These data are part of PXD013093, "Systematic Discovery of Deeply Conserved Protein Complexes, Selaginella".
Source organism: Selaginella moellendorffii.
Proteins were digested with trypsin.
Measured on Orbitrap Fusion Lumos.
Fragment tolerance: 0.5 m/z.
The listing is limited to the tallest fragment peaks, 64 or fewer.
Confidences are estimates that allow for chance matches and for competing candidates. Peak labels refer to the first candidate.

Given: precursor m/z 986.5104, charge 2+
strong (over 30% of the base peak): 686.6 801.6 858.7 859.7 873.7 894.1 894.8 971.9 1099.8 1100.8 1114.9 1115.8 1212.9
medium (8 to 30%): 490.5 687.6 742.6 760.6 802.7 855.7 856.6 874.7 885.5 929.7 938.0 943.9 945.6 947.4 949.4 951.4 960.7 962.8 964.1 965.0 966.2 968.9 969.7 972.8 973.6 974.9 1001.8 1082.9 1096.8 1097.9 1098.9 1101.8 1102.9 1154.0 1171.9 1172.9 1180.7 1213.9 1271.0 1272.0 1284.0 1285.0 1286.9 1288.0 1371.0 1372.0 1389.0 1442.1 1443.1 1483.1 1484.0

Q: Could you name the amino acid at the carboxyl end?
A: Arginine (R).

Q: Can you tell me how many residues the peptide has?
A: It has 19 residues.

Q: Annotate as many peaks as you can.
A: 490.5 y4, 686.6 y6, 801.6 y7, 858.7 y8, 971.9 y9, 1099.8 y10, 1212.9 y11, 1284.0 y12, 1371.0 y13, 1442.1 y14, 894.1 y17²⁺, 951.4 y18²⁺, 760.6 b8, 873.7 b9, 1001.8 b10, 1114.9 b11, 1171.9 b12, 1286.9 b13, 1483.1 b15, 742.6 b8-H2O, 855.7 b9-H2O, 1096.8 b11-H2O, 1097.9 b11-NH3, 687.6 y6 13C, 802.7 y7 13C, 859.7 y8 13C, 874.7 b9 13C, 972.8 y9 13C, 1098.9 b11-NH3 13C, 1100.8 y10 13C, 1115.8 b11 13C, 1213.9 y11 13C, 1285.0 y12 13C, 1288.0 b13 13C, 1372.0 y13 13C, 1443.1 y14 13C, 1484.0 b15 13C

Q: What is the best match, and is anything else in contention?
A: ANPTFASAIQIGDPVSIDR
ID confidence: 0.99

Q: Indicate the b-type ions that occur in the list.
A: b8, b9, b10, b11, b12, b13 and b15.

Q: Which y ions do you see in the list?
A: y4, y6, y7, y8, y9, y10, y11, y12, y13, y14, y17 and y18.

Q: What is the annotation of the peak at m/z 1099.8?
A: The peak at m/z 1099.8 comes from y10, that is, the last 10 residues (QIGDPVSIDR), charge 1+.

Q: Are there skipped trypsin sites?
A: Count: 0.